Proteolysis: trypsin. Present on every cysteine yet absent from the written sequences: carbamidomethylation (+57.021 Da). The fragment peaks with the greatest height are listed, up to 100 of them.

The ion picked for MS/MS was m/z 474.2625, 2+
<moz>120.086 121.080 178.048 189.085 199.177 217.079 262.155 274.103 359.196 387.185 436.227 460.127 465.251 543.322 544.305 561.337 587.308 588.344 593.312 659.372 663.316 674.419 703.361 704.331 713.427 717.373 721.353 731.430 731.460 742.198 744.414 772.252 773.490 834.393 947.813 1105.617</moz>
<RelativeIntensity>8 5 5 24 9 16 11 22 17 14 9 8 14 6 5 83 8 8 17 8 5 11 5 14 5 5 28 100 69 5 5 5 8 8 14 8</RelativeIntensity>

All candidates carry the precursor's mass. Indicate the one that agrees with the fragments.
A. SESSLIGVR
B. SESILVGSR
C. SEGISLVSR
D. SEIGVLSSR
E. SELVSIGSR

C
Matching b and y ions: 2 for A, 3 for B, 8 for C, 5 for D and 3 for E.

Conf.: confident
Assigned peaks:
189.085,a2
217.079,b2
262.155,y2
274.103,b3
387.185,b4
465.251,precursor-18^2
543.322,y5-18
544.305,y5-17
561.337,y5
587.308,b6
674.419,y6
713.427,y7-18
731.430,y7